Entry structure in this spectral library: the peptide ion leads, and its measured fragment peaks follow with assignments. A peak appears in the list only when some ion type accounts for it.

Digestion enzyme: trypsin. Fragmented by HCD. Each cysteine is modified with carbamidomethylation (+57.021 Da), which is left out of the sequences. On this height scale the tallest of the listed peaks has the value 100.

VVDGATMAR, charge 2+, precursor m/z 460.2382
72.08 100 immonium V
88.04 3 immonium D
104.05 8 immonium M
171.15 65 a2
175.12 12 y1
199.14 14 b2
478.25 6 y4
549.28 3 y5
606.30 21 y6
721.33 42 y7
820.40 5 y8
Match confidence: 99%

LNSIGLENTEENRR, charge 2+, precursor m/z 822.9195
175.12 38 y1
228.13 50 b2
258.14 14 int. SIG
297.16 45 b3-H2O
315.17 57 b3
414.20 14 int. GLEN
445.26 25 y3
459.73 27 y7 2+
574.31 14 y4
609.30 18 y10 2+
665.84 18 y11 2+
700.34 15 y12-H2O 2+
709.36 37 y12 2+
766.38 21 y13 2+
787.37 15 y6-NH3
813.91 42 p-H2O 2+
814.41 100 p-NH3 2+
901.41 18 y7-NH3
918.43 16 y7
1030.46 22 y8-NH3
1200.56 57 b11
1217.60 17 y10
1470.70 15 b13
Match confidence: 99%

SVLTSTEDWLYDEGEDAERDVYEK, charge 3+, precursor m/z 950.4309
258.15 35 y2-H2O
300.19 32 b3
401.24 21 b4
415.20 22 int. DWL
439.22 33 y3
859.37 67 y14 2+
915.90 36 y15 2+
1008.94 52 y16 2+
1066.46 34 y17 2+
1181.50 43 y19 2+
1216.51 22 y20-NH3 2+
1225.02 51 y20 2+
1225.52 100 y20 2+ isotope
1275.56 63 y21 2+
1310.58 43 y11
1332.08 29 y22 2+
1439.62 52 y12
1554.65 44 y13
1717.72 70 y14
1830.82 25 y15
Match confidence: 99%